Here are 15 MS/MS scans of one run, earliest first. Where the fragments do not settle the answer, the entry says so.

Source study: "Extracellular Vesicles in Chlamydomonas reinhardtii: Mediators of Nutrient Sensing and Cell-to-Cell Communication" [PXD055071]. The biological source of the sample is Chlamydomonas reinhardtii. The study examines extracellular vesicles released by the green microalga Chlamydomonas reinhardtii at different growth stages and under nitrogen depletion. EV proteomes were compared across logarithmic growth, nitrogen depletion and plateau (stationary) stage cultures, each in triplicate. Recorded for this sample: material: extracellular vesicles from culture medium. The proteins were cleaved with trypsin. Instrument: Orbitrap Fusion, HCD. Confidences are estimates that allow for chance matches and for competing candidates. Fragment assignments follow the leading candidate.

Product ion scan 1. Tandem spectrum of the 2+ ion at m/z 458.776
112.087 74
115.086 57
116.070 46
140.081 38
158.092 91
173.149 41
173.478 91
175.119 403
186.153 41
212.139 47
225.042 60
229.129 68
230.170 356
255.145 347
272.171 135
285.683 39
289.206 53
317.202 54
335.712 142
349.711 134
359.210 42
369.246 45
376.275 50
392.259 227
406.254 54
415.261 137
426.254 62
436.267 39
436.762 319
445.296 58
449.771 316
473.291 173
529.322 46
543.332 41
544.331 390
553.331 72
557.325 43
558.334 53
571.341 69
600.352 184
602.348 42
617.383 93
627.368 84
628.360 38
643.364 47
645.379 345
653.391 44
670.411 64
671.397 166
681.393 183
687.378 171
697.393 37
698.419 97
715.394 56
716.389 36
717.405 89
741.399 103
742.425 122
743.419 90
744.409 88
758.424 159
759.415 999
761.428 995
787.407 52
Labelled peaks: 175.119 -> y1+ +R; 272.171 -> y2+ +P; 543.332 -> y5+ +VAT; 600.352 -> y6+ +G; 317.202 -> b1+ +(+229.16)-S; 473.291 -> b3+ +GV; 544.331 -> b4+ +A; 645.379 -> b5+ +T; 742.425 -> b6+ +P; 158.092 -> y1-NH3+; 255.145 -> y2-NH3+; 426.254 -> y4-H2O+; 627.368 -> b5-H2O+; 289.206 -> a1+; 445.296 -> a3+; 617.383 -> a5+; 449.771 -> precursor-H2O++; 112.087 -> imm(R-NH3); 230.170 -> whole tag
Top hit: (+229.16)-SGVATPR
Estimated confidence: high
Mods: a TMT 6/10/11-plex tag on the N-terminus
Backbone bonds with an ion: 6 of 6
Protein: C-type lectin domain-containing protein (CHLRE_06g309951v5, A0A2K3DRP3)
Measured neutral mass: 915.537 Da

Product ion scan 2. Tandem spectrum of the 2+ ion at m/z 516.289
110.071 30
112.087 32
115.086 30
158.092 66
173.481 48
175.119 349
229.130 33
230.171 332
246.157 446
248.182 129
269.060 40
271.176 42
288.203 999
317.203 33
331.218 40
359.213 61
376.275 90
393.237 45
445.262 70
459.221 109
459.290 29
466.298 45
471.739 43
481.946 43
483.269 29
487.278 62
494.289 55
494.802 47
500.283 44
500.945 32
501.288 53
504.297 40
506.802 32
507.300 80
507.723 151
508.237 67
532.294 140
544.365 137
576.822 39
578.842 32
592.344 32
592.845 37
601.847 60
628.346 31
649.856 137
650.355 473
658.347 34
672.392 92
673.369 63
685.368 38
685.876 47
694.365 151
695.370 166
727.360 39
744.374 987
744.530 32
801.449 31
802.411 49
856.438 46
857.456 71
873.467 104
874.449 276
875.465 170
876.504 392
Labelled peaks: no assignments
Top hit: not identified
Measured neutral mass: 1030.563 Da

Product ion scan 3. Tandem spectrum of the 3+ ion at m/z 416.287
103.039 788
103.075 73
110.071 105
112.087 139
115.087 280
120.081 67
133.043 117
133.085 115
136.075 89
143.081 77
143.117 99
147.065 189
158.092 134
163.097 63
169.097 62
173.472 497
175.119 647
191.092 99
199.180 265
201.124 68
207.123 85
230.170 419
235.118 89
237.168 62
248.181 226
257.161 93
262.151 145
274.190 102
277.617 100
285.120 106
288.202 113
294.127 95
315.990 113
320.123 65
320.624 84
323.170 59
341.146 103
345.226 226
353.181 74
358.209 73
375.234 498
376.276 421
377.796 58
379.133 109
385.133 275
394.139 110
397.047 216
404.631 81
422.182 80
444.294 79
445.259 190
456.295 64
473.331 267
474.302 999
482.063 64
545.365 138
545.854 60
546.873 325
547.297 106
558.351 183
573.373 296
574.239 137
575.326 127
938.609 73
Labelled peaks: no assignments
Top hit: unidentified
Measured neutral mass: 1245.839 Da

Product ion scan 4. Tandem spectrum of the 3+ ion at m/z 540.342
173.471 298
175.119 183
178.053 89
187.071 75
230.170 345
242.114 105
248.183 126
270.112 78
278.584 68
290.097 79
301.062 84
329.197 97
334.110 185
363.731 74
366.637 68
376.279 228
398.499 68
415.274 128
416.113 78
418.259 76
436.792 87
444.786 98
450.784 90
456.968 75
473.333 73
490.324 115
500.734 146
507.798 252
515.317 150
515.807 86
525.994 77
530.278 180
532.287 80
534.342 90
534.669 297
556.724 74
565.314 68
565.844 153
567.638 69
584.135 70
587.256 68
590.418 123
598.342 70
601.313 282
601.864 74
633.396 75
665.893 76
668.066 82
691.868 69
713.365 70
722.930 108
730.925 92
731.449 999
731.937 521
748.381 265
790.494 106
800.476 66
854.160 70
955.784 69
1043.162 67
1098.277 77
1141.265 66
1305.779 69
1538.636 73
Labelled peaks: 376.279 -> y1+ +K(+229.16); 590.418 -> y3+ +TL; 790.494 -> y5+ +AE; 415.274 -> b3++ +(+229.16)-K(+229.16)QN; 450.784 -> b4++ +A; 515.317 -> b5++ +E; 565.844 -> b6++ +T; 507.798 -> y7-H2O++; 534.342 -> precursor-H2O+++; 534.669 -> precursor-NH3+++
Top hit: (+229.16)-K(+229.16)QNAETLK(+229.16)
Estimated confidence: low
Measured neutral mass: 1618.004 Da

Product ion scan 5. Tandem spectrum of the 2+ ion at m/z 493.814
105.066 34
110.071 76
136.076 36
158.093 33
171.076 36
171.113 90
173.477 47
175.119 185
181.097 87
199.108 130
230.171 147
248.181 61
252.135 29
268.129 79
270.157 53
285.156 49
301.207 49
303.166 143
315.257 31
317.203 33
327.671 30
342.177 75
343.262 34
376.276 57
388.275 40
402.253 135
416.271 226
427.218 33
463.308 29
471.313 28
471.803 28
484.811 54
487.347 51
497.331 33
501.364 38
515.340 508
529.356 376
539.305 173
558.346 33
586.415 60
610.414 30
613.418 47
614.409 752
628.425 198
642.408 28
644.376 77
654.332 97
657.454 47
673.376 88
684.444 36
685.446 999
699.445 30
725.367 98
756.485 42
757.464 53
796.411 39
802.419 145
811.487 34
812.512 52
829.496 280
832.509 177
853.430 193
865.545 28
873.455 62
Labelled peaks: 175.119 -> y1+ +R; 644.376 -> y6+; 515.340 -> b3+ +(+229.16)-LAT; 628.425 -> b4+ +L; 812.512 -> b6+ +PS; 158.093 -> y1-NH3+; 342.177 -> y3-NH3+; 497.331 -> b3-H2O+; 610.414 -> b4-H2O+; 315.257 -> a1+; 487.347 -> a3+; 484.811 -> precursor-H2O++; 230.171 -> whole tag
Top hit: (+229.16)-LATLPSR
Estimated confidence: very low
Measured neutral mass: 985.613 Da
Probable co-eluting peptide: (+229.16)-SVLVGAADHNLR, charge 3, m/z 494.29; its peaks: 416.271 -> b2+; 529.356 -> b3+; 539.305 -> y4+; 654.332 -> y5+; 685.446 -> b5+; 725.367 -> y6+; 756.485 -> b6+; 796.411 -> y7+; 853.430 -> y8+

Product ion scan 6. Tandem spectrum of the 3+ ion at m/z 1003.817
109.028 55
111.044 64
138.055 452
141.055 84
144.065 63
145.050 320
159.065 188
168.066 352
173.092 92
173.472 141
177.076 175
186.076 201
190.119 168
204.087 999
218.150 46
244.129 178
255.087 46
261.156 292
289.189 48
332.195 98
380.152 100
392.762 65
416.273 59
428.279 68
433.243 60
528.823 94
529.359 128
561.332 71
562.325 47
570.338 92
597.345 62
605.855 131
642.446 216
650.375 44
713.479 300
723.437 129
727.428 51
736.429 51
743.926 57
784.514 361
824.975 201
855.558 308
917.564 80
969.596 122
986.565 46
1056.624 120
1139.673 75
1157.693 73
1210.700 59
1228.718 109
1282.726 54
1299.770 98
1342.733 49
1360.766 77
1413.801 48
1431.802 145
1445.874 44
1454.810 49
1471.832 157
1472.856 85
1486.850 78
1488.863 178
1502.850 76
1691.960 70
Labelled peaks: no assignments
Top hit: unknown
Measured neutral mass: 3008.429 Da

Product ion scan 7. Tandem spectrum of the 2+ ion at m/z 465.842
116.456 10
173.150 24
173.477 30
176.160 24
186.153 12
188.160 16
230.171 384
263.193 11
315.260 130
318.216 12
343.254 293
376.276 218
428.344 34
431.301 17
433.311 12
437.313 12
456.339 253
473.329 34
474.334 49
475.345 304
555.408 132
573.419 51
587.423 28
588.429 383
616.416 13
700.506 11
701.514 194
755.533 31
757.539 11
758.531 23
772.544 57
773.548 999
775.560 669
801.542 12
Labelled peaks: no assignments
Top hit: unknown
Measured neutral mass: 929.669 Da

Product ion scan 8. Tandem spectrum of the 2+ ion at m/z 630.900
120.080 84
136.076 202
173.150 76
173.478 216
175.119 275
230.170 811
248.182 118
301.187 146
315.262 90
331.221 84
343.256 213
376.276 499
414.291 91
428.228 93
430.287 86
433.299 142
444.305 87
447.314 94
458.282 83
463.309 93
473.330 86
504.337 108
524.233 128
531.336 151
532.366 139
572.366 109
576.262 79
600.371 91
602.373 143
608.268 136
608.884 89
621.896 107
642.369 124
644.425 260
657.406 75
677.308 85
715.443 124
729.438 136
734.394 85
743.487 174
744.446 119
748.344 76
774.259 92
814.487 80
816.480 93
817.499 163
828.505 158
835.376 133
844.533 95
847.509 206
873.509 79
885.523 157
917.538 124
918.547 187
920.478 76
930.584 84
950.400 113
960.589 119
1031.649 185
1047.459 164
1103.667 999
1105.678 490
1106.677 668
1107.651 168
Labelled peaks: 376.276 -> y1+ +K(+229.16); 433.299 -> y2+ +G; 532.366 -> y3+ +V; 847.509 -> y6+ +SEV; 960.589 -> y7+ +L; 414.291 -> b2+ +(+229.16)-AL; 729.438 -> b5+ +SEV; 828.505 -> b6+ +V; 885.523 -> b7+ +G; 473.330 -> a3+; 621.896 -> precursor-H2O++; 230.170 -> whole tag
Top hit: (+229.16)-ALSEVVGK(+229.16)
Estimated confidence: moderate
Measured neutral mass: 1259.785 Da

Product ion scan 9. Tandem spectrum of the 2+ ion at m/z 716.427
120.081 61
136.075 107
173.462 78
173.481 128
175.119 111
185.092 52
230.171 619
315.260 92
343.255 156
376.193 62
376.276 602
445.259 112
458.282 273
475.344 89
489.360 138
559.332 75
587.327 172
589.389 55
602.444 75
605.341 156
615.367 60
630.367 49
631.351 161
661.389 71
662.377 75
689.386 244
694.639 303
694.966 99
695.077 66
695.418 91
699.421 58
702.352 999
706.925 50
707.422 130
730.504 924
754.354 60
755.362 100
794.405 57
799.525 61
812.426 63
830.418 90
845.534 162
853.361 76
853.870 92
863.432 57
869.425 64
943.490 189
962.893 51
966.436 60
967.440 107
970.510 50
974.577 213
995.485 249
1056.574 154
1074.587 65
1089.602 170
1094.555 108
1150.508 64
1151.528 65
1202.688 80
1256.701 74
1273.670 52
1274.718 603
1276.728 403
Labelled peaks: no assignments
Top hit: no confident match
Measured neutral mass: 1430.839 Da

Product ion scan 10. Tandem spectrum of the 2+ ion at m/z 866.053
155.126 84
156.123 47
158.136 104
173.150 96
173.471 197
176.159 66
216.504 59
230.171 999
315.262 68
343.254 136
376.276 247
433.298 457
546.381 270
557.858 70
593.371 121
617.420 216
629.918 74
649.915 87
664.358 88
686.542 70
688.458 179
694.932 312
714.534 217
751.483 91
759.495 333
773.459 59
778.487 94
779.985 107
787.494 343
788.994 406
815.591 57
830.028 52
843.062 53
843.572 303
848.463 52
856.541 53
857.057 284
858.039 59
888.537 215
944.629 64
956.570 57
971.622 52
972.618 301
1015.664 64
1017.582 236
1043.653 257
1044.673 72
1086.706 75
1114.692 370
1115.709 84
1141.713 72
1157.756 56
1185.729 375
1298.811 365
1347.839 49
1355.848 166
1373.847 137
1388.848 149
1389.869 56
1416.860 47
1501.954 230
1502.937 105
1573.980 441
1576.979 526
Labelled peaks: no assignments
Top hit: unknown
Measured neutral mass: 1730.091 Da

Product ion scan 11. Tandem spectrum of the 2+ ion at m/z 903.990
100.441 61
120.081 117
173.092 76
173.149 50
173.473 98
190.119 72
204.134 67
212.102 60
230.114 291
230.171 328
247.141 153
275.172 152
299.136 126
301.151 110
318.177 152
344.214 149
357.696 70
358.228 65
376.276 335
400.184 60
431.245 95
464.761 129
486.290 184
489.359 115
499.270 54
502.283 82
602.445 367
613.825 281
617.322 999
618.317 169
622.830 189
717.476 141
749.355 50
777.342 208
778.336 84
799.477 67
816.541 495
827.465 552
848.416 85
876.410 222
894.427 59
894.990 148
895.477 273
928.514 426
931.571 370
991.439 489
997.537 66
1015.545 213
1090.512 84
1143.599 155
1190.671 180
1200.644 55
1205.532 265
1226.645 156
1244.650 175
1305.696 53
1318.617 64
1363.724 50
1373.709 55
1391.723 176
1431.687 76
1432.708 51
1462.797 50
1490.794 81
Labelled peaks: no assignments
Top hit: unassigned
Measured neutral mass: 1805.965 Da

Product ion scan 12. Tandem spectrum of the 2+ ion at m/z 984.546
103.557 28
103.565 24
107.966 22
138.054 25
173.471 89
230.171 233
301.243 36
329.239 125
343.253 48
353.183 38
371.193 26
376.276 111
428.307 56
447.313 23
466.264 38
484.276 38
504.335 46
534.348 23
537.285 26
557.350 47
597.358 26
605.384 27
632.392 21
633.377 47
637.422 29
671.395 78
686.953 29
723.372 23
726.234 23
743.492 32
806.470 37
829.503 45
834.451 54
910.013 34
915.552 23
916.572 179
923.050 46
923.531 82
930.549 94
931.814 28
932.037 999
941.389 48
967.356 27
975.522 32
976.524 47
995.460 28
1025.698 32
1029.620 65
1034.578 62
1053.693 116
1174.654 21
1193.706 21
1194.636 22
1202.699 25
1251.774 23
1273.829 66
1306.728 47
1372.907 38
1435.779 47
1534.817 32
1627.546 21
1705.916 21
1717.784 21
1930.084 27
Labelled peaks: no assignments
Top hit: no confident match
Measured neutral mass: 1967.077 Da

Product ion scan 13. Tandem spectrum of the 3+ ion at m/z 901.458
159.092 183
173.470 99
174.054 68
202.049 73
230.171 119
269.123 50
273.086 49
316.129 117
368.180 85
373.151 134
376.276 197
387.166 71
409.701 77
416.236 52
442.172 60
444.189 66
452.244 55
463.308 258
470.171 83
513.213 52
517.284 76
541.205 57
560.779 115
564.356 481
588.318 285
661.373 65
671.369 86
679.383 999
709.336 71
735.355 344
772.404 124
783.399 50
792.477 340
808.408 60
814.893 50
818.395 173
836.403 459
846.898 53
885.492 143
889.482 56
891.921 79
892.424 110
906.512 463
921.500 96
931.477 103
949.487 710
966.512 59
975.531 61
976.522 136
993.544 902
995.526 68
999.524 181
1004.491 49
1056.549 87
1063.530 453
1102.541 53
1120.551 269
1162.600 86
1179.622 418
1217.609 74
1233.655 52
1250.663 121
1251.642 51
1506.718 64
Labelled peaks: no assignments
Top hit: unassigned
Measured neutral mass: 2701.352 Da

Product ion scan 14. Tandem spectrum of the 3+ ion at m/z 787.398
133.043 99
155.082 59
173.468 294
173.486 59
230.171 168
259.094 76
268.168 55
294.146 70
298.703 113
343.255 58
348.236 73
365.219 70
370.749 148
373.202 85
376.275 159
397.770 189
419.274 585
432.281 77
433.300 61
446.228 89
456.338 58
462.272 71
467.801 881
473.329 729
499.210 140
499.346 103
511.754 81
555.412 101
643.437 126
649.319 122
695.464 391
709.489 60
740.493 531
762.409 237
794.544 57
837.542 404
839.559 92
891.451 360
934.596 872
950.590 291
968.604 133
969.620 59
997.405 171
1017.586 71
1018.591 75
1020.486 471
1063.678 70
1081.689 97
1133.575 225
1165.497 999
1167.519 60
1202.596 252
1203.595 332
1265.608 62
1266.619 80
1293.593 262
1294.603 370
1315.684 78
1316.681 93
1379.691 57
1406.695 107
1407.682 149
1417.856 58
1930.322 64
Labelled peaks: no assignments
Top hit: no peptide assigned
Measured neutral mass: 2359.172 Da

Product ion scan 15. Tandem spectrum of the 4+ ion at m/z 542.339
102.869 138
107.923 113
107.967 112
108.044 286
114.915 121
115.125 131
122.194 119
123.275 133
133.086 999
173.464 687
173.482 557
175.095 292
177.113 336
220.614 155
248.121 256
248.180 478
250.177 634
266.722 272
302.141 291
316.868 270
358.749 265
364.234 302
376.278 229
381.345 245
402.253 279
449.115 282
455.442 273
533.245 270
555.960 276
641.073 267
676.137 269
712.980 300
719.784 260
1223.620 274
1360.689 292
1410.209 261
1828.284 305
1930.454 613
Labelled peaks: no assignments
Top hit: unidentified
Measured neutral mass: 2165.327 Da